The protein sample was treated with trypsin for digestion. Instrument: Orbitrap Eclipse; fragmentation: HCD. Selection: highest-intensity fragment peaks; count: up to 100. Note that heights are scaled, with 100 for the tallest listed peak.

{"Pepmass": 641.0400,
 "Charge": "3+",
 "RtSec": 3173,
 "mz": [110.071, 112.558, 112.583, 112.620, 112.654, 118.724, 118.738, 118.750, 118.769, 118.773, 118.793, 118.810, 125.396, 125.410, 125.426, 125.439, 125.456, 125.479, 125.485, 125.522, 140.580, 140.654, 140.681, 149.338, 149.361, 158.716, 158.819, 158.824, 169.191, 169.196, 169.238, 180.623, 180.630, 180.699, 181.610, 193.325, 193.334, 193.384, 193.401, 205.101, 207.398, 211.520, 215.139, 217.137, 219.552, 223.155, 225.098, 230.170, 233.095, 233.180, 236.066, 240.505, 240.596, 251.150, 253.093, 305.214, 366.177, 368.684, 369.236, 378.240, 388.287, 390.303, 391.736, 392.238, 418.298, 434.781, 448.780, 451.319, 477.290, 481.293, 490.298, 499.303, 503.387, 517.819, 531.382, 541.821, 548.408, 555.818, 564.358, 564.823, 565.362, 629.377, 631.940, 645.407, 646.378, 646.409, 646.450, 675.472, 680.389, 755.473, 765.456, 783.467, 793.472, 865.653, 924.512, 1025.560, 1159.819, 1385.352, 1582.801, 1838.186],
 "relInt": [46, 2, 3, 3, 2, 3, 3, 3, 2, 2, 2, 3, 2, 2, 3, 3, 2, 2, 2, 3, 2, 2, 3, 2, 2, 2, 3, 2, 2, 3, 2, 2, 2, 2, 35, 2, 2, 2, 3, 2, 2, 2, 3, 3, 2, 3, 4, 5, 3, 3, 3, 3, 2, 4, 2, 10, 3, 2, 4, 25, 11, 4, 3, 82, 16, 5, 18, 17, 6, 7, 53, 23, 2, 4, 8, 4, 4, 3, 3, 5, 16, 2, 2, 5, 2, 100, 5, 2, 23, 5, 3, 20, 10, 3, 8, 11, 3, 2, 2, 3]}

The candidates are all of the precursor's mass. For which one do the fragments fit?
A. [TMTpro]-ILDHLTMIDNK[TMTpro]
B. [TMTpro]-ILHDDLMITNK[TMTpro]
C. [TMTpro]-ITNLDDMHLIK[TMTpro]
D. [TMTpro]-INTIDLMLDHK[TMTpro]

Choose A, [TMTpro]-ILDHLTMIDNK[TMTpro]. b and y ions that find a matching peak: 14 for A, 6 for B, 2 for C and 2 for D.

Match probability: 99%
Ion assignments: 646.409: b3; 392.238: b4^2; 490.298: b6-H2O^2; 110.071: imm. H; 499.303: b6^2; 680.389: y3; 783.467: b4; 448.780: b5^2; 451.319: y1; 418.298: b1; 565.362: y2; 1025.560: y6; 793.472: y4; 305.214: whole tag; 924.512: y5; 531.382: b2; 755.473: a4; 564.823: b7^2; 251.150: int HL; 390.303: a1; 225.098: int DH-CO; 555.818: b7-H2O^2; 233.095: int TM; 215.139: int LT; 765.456: b4-H2O; 223.155: int HL-CO; 366.177: int LDH; 503.387: a2; 205.101: int TM-CO; 253.093: int DH